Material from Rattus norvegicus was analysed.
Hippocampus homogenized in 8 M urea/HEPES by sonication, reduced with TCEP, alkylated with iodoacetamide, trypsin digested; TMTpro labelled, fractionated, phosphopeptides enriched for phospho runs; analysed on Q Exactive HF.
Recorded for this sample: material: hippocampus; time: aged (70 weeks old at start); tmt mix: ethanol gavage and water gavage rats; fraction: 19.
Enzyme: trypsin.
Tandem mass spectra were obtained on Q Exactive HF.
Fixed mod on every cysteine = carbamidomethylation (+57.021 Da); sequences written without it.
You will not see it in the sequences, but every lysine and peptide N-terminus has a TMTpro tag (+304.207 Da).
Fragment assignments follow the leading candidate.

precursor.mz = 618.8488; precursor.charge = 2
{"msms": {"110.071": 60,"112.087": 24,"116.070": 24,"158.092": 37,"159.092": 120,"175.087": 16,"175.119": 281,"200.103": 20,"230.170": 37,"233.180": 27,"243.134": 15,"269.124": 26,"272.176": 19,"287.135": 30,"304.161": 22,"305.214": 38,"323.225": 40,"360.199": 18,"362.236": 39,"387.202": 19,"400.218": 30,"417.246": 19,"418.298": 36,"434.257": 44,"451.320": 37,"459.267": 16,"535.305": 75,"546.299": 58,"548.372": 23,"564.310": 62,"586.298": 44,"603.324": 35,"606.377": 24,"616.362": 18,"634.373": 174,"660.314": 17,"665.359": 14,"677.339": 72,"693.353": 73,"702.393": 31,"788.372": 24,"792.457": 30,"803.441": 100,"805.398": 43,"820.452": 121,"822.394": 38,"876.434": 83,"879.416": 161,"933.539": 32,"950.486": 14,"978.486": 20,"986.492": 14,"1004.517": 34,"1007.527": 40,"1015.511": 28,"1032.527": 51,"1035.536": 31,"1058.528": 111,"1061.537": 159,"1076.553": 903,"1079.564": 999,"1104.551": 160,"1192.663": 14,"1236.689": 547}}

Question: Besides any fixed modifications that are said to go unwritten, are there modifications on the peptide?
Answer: Negative.

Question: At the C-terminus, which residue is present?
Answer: Arginine (R)

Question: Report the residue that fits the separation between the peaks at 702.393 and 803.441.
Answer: The distance between the peaks is 101.048, which fits the residue mass of threonine (T), 101.048.

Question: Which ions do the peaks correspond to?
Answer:
112.09 → immonium R-NH3
158.09 → y(1)-NH3
159.09 → immonium W
175.12 → y(1)
287.14 → y(2)-NH3
304.16 → y(2)
305.21 → tag ion
387.20 → int. TVW
400.22 → y(3)-NH3
417.25 → y(3)
434.26 → b(1)
535.31 → b(2)
586.30 → y(4)-NH3
603.32 → y(4)
606.38 → a(3)
616.36 → b(3)-H2O
634.37 → b(3)
702.39 → y(5)
792.46 → a(4)
803.44 → y(6)
820.45 → b(4)
933.54 → b(5)
1236.69 → p

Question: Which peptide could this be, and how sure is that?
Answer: ETVWLER (99%)

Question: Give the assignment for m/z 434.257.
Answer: At m/z 434.257 the ion is b(1), which denotes the first residue (E), charge 1+.